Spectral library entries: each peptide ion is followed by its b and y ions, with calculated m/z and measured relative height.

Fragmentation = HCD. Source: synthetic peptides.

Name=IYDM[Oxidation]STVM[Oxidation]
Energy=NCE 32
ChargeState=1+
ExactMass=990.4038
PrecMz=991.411
Product m/z | Relative [%] | Annotation
---: | ---: | ---:
727.297 | 7 | b6
715.264 | 3 | y6
626.249 | 7 | b5
600.237 | 4 | y5
539.217 | 43 | b4
453.201 | 16 | y4
392.182 | 100 | b3
366.169 | 14 | y3
277.155 | 15 | b2
265.122 | 50 | y2
166.053 | 66 | y1

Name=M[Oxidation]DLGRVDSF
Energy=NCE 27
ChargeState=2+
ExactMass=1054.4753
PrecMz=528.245
Product m/z | Relative [%] | Annotation
---: | ---: | ---:
908.447 | 32 | y8
890.404 | 26 | b8
803.372 | 27 | b7
793.420 | 63 | y7
688.345 | 10 | b6
680.336 | 100 | y6
623.315 | 4 | y5
589.276 | 7 | b5
467.214 | 2 | y4
445.705 | 17 | b8 2+
402.189 | 8 | b7 2+
397.214 | 3 | y7 2+
376.154 | 31 | b3
368.145 | 3 | y3
312.161 | 8 | y5 2+
263.070 | 51 | b2
253.118 | 35 | y2
166.086 | 48 | y1

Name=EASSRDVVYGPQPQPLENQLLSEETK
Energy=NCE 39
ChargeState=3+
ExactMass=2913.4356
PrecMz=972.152
Product m/z | Relative [%] | Annotation
---: | ---: | ---:
1625.838 | 8 | y14
1514.723 | 11 | b14
1400.727 | 62 | y12
1303.674 | 7 | y11
1289.612 | 65 | b12
1190.590 | 21 | y10
1161.590 | 10 | b21 2+
1161.553 | 10 | b11
1064.501 | 100 | b10
1061.547 | 23 | y9
1007.479 | 67 | b9
947.504 | 13 | y8
844.416 | 92 | b8
819.446 | 27 | y7
806.392 | 7 | b15 2+
745.348 | 45 | b7
706.362 | 43 | y6
700.867 | 8 | y12 2+
646.279 | 66 | b6
593.278 | 70 | y5
531.252 | 17 | b5
506.246 | 14 | y4
377.203 | 18 | y3
248.160 | 42 | y2
201.087 | 5 | b2
147.113 | 19 | y1

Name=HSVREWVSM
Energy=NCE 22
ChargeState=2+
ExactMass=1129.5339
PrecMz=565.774
Product m/z | Relative [%] | Annotation
---: | ---: | ---:
993.482 | 31 | y8
906.450 | 15 | y7
894.458 | 32 | b7
807.382 | 5 | y6
795.390 | 100 | b6
609.310 | 3 | b5
522.238 | 2 | y4
491.249 | 71 | b8 2+
480.268 | 2 | b4
447.733 | 87 | b7 2+
398.198 | 18 | b6 2+
336.159 | 3 | y3
324.167 | 2 | b3
237.090 | 34 | y2
225.098 | 15 | b2
150.058 | 53 | y1